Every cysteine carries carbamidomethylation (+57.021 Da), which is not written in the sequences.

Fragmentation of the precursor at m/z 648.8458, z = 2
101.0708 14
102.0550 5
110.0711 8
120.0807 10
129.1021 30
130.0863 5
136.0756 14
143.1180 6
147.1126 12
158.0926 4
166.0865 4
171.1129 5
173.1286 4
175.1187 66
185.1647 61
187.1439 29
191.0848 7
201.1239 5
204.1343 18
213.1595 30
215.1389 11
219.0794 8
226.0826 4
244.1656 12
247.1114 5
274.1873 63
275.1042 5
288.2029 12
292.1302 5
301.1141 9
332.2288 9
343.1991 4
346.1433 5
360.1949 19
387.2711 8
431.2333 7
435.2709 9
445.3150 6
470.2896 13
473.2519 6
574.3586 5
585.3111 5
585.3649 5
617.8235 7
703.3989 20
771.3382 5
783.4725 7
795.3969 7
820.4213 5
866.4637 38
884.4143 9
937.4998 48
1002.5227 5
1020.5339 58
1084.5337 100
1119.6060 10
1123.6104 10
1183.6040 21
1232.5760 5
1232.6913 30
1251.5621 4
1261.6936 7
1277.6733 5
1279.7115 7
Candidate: LVM(ox)AYEELKGK
Confidence: weak, 55%
Other contenders: LM(ox)VAYEELKGK (very weak, 20%)
Measured neutral mass: 1295.677 Da
Ion assignments (top candidate):
y9 1084.5337
a2 185.1647
y9-CH4SO 1020.5339
y8 937.4998
y7 866.4637
b2 213.1595
y1-H2O 129.1021
y10 1183.6040
y6 703.3989
b3 360.1949
y2 204.1343
immonium Y 136.0756
y1 147.1126
y10-CH4SO 1119.6060
y3 332.2288
int(M(ox)A) 219.0794
int(M(ox)A-CO) 191.0848
b4 431.2333
y4 445.3150
y1-NH3 130.0863
y5 574.3586
int(VM(ox)) 247.1114
immonium E 102.0550
y6-H2O²⁺ 343.1991

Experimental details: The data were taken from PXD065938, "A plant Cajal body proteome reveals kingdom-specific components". The sample was obtained from Nicotiana benthamiana. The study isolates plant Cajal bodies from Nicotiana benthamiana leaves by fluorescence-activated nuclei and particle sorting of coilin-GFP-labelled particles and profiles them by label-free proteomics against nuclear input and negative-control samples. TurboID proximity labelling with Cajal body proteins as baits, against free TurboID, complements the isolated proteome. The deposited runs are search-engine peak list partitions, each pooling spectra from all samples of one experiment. Sample conditions: material: leaf nuclear fractions and isolated Cajal bodies; extract: fluorescence-activated sorted nuclei and particles, crosslink reversed; method: label-free, Orbitrap Exploris 480, top20 HCD; pooled peak list. Proteins were digested with trypsin. Processing: isotope clusters collapsed and converted to charge 1; other peaks left as measured.